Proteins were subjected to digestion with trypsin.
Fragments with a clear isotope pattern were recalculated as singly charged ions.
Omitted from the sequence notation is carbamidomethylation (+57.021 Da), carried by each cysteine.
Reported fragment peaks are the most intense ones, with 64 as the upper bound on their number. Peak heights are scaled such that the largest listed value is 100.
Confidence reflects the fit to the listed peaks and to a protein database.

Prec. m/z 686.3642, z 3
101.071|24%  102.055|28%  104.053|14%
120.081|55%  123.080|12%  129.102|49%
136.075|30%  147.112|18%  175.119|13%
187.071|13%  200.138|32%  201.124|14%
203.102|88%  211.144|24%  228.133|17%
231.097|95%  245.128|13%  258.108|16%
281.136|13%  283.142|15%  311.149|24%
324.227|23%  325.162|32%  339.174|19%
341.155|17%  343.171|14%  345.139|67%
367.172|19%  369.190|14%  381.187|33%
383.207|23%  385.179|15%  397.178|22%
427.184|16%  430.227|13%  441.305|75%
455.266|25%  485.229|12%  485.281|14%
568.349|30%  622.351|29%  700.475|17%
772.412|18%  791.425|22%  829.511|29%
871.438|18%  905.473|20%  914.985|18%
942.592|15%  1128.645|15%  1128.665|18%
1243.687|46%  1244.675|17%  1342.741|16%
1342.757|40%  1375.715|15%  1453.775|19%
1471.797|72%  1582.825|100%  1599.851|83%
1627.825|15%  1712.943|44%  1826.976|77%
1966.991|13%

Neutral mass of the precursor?
It comes to 2056.071 Da, via (m/z − 1.00728) × 3.

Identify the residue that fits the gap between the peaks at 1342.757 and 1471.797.
The spacing comes out at 129.040. That corresponds to glutamate (E), residue mass 129.043.

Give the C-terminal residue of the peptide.
The residue is lysine (K).

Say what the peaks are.
y_1 +K 147.11 | y_6 700.48 | y_7 +E 829.51 | y_8 +I 942.59 | y_10 +GE 1128.67 | y_11 +D 1243.69 | y_11^2 622.35 | y_12 +V 1342.76 | y_13 +E 1471.80 | y_14 +Q 1599.85 | y_15 +L 1712.94 | y_16 +N 1826.98 | b_2 +TE 231.10 | b_3 +N 345.14 | y_1-H2O 129.10 | y_13-H2O 1453.78 | y_14-NH3 1582.83 | y_14-H2O^2 791.43 | y_16-NH3^2 905.47 | a_2 203.10 | GE internal 187.07 | NL-CO internal 200.14 | NL internal 228.13 | QE internal 258.11 | immonium Q 101.07 | immonium E 102.06

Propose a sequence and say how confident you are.
TENLQEVDGEIEALLQKK, 99%

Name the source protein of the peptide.
Nuclear valosin-containing protein-like (Nvl, Q9DBY8, Mus musculus), residues 231 to 248.

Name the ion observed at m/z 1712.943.
The identity of the m/z 1712.943 peak is y_15: the last 15 residues (LQEVDGEIEALLQKK), charge 1+.